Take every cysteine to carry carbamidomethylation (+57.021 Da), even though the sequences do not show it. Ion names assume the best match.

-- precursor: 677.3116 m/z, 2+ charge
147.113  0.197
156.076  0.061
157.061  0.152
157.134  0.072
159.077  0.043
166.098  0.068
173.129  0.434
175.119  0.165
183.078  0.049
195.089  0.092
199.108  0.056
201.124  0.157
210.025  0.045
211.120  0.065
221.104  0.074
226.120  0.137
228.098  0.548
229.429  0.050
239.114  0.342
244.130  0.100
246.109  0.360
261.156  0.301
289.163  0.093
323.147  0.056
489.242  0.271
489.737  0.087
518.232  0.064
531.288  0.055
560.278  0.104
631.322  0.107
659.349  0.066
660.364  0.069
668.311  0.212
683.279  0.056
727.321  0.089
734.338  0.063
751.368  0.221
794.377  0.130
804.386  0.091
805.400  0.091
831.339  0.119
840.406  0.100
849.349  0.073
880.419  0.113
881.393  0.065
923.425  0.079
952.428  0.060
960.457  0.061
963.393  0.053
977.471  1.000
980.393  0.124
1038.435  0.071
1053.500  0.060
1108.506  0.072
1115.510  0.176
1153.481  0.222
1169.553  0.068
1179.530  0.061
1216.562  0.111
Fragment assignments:
147.113 y1
211.120 a2
221.104 b2-H2O
239.114 b2
244.130 y2-NH3
261.156 y2
668.311 prec-H2O 2+
794.377 y7
831.339 b8-H2O
849.349 b8
923.425 y8-H2O
980.393 b9
1115.510 y10
1216.562 y11
Sequences that fit:
  HTSSFDSSMLNK (confidence 99%)
Theoretical neutral mass: 1352.6031 Da
Intensity explained: 26%
Bonds covered: 7 of 11
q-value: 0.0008
Neutral mass: 1352.609 Da
Residues the ladder does not order: S3-F5, D6-S8

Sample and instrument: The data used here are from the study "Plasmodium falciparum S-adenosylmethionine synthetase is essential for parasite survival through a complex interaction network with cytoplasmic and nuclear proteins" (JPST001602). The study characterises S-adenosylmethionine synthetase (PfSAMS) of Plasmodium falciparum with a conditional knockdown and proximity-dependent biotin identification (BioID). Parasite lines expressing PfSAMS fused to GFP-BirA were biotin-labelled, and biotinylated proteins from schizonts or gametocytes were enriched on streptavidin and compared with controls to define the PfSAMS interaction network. Conditions of this sample: organism: Plasmodium falciparum; strain: NF54; extract: streptavidin pull-down of biotinylated proteins; method: nanoLC-MS/MS Orbitrap Exploris 480 DDA positive mode. The protease used was trypsin. Peptide fragmentation: HCD.